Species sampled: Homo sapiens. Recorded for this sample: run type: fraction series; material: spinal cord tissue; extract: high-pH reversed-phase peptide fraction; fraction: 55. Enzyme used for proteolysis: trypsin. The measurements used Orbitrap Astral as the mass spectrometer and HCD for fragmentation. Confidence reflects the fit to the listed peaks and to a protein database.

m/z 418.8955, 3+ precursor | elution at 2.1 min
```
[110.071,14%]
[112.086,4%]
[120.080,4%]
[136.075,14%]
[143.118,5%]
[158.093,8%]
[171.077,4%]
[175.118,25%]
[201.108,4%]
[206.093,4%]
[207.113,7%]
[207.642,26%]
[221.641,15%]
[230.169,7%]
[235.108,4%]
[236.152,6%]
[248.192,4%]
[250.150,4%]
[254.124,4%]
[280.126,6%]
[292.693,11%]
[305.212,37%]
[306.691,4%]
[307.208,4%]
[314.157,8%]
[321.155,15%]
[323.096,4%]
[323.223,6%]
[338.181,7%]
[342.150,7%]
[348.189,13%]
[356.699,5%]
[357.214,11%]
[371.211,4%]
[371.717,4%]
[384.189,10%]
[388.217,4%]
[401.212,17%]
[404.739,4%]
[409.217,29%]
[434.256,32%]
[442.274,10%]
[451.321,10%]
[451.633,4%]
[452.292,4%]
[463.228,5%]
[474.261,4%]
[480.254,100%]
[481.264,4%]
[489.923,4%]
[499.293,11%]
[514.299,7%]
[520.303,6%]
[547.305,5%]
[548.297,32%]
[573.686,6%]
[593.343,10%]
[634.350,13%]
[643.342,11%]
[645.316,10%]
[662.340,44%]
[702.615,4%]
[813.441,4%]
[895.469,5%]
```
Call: [TMTpro]-ENNLAAYR
Posterior probability: 0.99
Mods: a TMTpro tag on the N-terminus
Elemental formula: C48[13C]7H88N14[15N]2O17
Calculated monoisotopic mass: 1253.6689 Da
Error: -3.4 ppm
Explained intensity: 56%
Bond coverage: 7 of 7
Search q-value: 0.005
From protein: Glial fibrillary acidic protein (GFAP, P14136)
Position in protein: 166-173
Organism: Homo sapiens
Cleavage: one end was not made by the enzyme
Explained peaks: 112.086: immonium R-NH3 | 136.075: immonium Y | 158.093: y1-NH3 | 175.118: y1 | 207.113: int. AY-CO | 235.108: int. AY | 305.212: whole tag | 321.155: y2-NH3 | 338.181: y2 | 409.217: y3 | 434.256: b1 | 463.228: y4-NH3 | 480.254: y4 | 520.303: a2 | 548.297: b2 | 593.343: y5 | 634.350: a3 | 645.316: b3-NH3 | 662.340: b3